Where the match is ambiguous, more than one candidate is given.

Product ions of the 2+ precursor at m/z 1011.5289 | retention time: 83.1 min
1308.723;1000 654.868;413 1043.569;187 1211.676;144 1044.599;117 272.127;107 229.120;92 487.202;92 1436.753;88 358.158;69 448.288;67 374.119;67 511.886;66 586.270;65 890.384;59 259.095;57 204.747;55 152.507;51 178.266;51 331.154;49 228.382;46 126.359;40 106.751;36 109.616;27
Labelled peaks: y10 = 1043.569, y12 +PA = 1211.676, y13 +P = 1308.723, y13^2+ = 654.868, b2 +LD = 229.120, b3 +E = 358.158, b4 +E = 487.202, b5 +V = 586.270, internal DEE = 374.119
Assignment: LDEEVQPPAPSALSQATLR
Match probability: 0.90
Mods: none; Formula: C87H144N24O31; Calculated mass: 2021.0429 Da; Share of listed intensity explained: 70%; Backbone bonds with an ion: 7 of 18; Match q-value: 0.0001; Neutral mass: 2021.043 Da; Residues the ladder does not order: L1-D2, P8-A9, P10-R19

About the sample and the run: The sample: organism: Saccharomyces cerevisiae. Peptides were produced with trypsin as the protease. Fragmentation = HCD.